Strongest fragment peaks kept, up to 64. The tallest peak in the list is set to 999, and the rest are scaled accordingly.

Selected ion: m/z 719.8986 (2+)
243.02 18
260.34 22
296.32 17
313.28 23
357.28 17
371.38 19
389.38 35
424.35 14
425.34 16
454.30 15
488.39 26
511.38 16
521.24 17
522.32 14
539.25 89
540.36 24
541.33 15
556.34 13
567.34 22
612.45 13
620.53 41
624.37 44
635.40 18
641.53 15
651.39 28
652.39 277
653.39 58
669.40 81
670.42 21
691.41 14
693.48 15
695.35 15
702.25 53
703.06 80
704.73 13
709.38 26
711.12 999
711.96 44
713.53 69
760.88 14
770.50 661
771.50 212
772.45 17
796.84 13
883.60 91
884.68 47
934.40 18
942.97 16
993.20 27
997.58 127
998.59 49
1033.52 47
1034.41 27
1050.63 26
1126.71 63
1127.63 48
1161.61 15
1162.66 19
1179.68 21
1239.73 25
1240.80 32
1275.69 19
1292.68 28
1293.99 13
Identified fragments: {"260.34": "y(2)", "389.38": "y(3)", "488.39": "y(4)", "713.53": "y(6)", "770.50": "y(7)", "883.60": "y(8)", "997.58": "y(9)", "1126.71": "y(10)", "1239.73": "y(11)", "620.53": "y(11)^2+", "313.28": "b(3)", "669.40": "b(6)", "1050.63": "b(10)", "1179.68": "b(11)", "1292.68": "b(12)", "539.25": "b(5)-17", "651.39": "b(6)-18", "652.39": "b(6)-17", "709.38": "b(7)-17", "1033.52": "b(10)-17", "711.12": "precursor-18^2+", "540.36": "b(5)-17 13C", "653.39": "b(6)-17 13C", "670.42": "b(6) 13C", "771.50": "y(7) 13C", "884.68": "y(8) 13C", "998.59": "y(9) 13C", "1034.41": "b(10)-17 13C", "1127.63": "y(10) 13C"}
Rank 1: QALENIGPQVEIK
Certainty: very high, 99%
PTMs: none
Calculated monoisotopic mass: 1437.7827 Da
Error: -0.1 ppm
Intensity explained: 82%
Backbone bonds with an ion: 10 of 12
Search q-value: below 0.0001
Precursor neutral mass: 1437.783 Da

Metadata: The study covers Bathymodiolus thermophilus and Bathymodiolus azoricus. Conditions of this sample: material: gill tissue. Proteins were digested with trypsin. Low-resolution MS/MS; allow 0.5 m/z on fragment masses.